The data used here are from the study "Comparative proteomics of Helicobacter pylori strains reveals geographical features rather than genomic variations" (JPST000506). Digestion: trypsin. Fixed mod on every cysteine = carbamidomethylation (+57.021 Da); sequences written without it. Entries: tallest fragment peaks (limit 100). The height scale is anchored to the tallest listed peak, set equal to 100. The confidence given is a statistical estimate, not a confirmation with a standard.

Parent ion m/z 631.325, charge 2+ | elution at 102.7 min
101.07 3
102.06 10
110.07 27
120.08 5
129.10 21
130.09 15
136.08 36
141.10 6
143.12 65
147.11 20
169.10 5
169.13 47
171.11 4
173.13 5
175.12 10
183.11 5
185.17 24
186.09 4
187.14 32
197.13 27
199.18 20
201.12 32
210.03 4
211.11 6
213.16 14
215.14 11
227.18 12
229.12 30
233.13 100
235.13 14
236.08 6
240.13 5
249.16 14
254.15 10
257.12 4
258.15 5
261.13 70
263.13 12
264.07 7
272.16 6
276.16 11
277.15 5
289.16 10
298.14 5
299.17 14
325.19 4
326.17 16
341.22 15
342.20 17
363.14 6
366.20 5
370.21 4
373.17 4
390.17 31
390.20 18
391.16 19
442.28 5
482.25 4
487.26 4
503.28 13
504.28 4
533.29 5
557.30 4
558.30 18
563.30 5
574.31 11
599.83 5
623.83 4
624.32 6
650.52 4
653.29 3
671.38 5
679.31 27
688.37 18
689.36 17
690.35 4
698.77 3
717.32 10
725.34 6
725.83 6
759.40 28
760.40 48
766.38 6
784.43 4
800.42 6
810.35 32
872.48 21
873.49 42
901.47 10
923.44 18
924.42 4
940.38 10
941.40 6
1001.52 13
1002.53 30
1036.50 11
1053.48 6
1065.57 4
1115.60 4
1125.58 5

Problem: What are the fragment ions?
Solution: a2 at 233.13; b2 at 261.13; b3 at 390.17; y7 at 759.40; b2-CH4SO at 197.13; y1-H2O at 129.10; y8 at 872.48; y1 at 147.11; y3 at 390.20; y6 at 688.37; b3-CH4SO at 326.17; y1-NH3 at 130.09; internal-IAN at 299.17; y9 at 1001.52; y4 at 503.28; y2 at 276.16; y5 at 574.31; imm(E) at 102.06; y2-H2O at 258.15; y3-NH3 at 373.17; internal-ANA at 257.12; internal-IANA at 370.21; y5-NH3 at 557.30

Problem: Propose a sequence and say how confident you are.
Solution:
1. M[Oxidation]LEIANAINEK (0.99)

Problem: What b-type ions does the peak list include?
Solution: b2 and b3.

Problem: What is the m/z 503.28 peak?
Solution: m/z 503.28 is labelled y4, which refers to the last 4 residues (INEK), charge 1+.

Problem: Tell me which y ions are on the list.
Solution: y1, y2, y3, y4, y5, y6, y7, y8 and y9.

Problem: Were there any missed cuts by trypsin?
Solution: Missed sites: 0.